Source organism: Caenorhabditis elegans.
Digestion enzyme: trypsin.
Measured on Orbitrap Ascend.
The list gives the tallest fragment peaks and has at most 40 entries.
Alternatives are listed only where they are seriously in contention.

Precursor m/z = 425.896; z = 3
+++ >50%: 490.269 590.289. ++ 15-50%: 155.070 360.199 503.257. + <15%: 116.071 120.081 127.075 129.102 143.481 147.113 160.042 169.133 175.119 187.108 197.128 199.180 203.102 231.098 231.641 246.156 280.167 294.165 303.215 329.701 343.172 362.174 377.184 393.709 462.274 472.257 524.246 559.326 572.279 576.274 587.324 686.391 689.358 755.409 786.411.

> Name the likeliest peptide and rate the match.
KTM(+15.99)IPVSE(+14.02)NAR, very likely, 90%

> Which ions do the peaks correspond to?
590.289 = y5, 490.269 = b4, 503.257 = y4, 360.199 = y3, 169.133 = int. PV-CO, 175.119 = y1, 462.274 = a4, 689.358 = y6, 587.324 = b5, 686.391 = b6, 362.174 = int. TM(+15.99)I, 377.184 = b3, 203.102 = int. SE(+14.02)-CO, 294.165 = b5++, 786.411 = y7, 343.172 = y3-NH3, 246.156 = y2, 231.098 = int. SE(+14.02), 197.128 = int. PV, 572.279 = y5-H2O, 393.709 = y7++, 472.257 = b4-H2O, 187.108 = int. VS, 559.326 = a5, 755.409 = b7-H2O

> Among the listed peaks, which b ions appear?
b3, b4, b5 and b6.

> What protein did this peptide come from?
Mitotic chromosome and X-chromosome-associated protein mix-1 (mix-1, Q09591), residues 580 to 590.

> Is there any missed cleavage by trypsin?
1 left uncut: after K1.